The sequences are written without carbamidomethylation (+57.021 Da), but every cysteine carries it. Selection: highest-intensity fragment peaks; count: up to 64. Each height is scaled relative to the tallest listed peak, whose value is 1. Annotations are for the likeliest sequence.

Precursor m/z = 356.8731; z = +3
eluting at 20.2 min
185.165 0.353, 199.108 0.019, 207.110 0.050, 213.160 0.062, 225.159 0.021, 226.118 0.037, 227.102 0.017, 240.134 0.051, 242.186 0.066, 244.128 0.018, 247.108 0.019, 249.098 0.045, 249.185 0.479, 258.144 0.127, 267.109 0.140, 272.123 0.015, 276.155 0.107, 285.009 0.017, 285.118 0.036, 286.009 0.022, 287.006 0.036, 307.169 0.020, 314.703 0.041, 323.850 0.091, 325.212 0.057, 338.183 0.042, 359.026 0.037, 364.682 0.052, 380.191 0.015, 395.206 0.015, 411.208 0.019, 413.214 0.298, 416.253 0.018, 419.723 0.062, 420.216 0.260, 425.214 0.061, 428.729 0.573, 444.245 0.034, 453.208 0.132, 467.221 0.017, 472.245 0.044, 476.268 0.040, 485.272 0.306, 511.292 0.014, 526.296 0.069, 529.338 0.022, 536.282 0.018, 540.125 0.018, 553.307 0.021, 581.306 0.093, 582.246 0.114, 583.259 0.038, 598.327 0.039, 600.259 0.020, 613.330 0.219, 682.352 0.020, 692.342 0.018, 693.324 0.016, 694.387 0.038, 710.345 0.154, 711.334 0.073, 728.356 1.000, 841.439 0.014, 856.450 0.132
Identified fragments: 185.165 a2+ | 207.110 y3++ | 213.160 b2+ | 242.186 internal-LK | 244.128 internal-KD | 249.098 internal-HE-H2O | 258.144 y2-H2O+ | 267.109 internal-HE | 276.155 y2+ | 307.169 y5++ | 323.850 y8+++ | 338.183 internal-SLH | 364.682 y6++ | 380.191 internal-LHE | 395.206 y3-H2O+ | 413.214 y3+ | 419.723 y7-H2O++ | 420.216 y7-NH3++ | 428.729 y7++ | 444.245 internal-LKDS | 453.208 internal-DSLH | 467.221 internal-SLHE | 476.268 y8-H2O++ | 485.272 y8++ | 526.296 y4+ | 613.330 y5+ | 710.345 y6-H2O+ | 711.334 y6-NH3+ | 728.356 y6+ | 856.450 y7+
Interpretation: VLKDSLHEK
Confidence: 70%
Alternatives: VLKN[Deamidated]SIHEK (20%)

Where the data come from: Organism of origin: Homo sapiens. Cleaved with trypsin. Fragment ions were generated by HCD.